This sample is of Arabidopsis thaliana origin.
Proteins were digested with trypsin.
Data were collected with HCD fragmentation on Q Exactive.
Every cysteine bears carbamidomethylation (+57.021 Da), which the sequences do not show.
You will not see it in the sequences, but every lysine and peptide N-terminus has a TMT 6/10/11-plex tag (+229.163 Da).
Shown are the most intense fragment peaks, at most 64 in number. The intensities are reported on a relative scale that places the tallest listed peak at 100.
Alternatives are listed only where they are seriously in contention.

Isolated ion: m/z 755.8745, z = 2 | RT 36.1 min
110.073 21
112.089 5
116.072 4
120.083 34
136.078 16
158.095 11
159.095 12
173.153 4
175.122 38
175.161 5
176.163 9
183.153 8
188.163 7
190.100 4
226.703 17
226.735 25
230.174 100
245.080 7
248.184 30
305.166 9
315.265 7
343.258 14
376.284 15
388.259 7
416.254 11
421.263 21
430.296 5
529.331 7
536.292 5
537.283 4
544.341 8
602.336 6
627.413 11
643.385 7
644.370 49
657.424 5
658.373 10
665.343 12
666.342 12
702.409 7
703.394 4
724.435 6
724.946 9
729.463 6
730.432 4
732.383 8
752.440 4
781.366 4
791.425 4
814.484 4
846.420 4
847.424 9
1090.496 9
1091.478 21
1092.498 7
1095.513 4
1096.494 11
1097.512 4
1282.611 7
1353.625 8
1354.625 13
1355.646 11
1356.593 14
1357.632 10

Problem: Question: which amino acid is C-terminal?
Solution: Arginine, symbol R.

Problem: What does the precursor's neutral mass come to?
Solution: 1509.734 Da, calculated as (m/z − 1.00728) × 2.

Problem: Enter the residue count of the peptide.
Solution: Residue count: 9.

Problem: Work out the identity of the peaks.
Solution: 175.122 = y1 | 421.263 = y3 | 536.292 = y4 | 665.343 = y5 | 1095.513 = y8 | 416.254 = b1 | 602.336 = b2 | 846.420 = b4 | 1090.496 = b6 | 158.095 = y1-NH3 | 305.166 = y2-NH3 | 388.259 = a1 | 703.394 = a3 | 112.089 = immonium R-NH3 | 120.083 = immonium F | 159.095 = immonium W | 230.174 = tag ion

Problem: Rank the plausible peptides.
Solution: WWEDEDVFR
Reliability: 0.99

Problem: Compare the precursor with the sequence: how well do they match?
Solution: Taking 755.8618 as the calculated m/z, the error equals +16.7 ppm.

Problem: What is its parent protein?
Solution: Leucine--tRNA ligase, cytoplasmic (At1g09620, F4I116), residues 24 to 32; number of other genes with the same peptide: 6.

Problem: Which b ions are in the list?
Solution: b1, b2, b4 and b6.

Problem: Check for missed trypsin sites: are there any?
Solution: Missed sites: 0.